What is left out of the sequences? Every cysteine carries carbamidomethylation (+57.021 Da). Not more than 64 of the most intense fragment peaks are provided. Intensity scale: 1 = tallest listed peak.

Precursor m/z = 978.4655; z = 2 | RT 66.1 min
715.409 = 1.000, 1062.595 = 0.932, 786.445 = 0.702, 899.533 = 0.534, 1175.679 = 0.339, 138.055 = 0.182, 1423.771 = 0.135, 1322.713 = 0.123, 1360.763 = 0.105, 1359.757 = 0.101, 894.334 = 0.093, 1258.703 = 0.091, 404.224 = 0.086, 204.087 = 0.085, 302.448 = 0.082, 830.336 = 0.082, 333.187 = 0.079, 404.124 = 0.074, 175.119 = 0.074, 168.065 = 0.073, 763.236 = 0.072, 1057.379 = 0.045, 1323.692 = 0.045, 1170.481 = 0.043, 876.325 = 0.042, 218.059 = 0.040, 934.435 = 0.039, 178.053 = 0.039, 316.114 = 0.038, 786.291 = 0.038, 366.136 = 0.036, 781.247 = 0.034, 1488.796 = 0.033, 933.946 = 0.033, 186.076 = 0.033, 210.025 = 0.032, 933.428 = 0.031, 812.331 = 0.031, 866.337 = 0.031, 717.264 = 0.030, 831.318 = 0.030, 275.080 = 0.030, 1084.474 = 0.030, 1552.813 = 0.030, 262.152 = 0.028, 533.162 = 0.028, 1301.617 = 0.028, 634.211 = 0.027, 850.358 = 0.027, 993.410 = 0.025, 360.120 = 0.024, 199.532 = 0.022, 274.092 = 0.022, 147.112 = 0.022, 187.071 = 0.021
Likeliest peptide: GCGEQ(deam)TM(ox)IYLAPTLAASR
Certainty: 99%
PTMs: deamidation on Q5 and oxidation on M7
Elemental formula: C82H134N22O29S2
Monoisotopic mass: 1954.9128 Da
Intensity explained: 81%
Observed mass: 1954.916 Da
Labelled peaks:
y1 175.12
internal GE 187.07
b2 218.06
y2 262.15
b3 275.08
internal GEQ(deam) 316.11
y3 333.19
b4 404.12
y4 404.22
b5 533.16
b6 634.21
y7 715.41
b7-H2O 763.24
b7 781.25
y8 786.45
b8-CH4SO 830.34
a8 866.34
b8-H2O 876.33
b8 894.33
y9 899.53
y10 1062.60
b10 1170.48
y11 1175.68
y12 1322.71
y13-CH4SO 1359.76
y13-CH4SO+i 1360.76
y13 1423.77
y14-CH4SO 1488.80
y14 1552.81

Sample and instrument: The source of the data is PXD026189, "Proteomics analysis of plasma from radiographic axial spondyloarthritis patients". Material from Homo sapiens was analysed. Sample details: material: depleted plasma; treatment: adalimumab; clinical group: axial spondyloarthritis, responder. Proteolysis: trypsin. The peptides were measured on Q Exactive HF.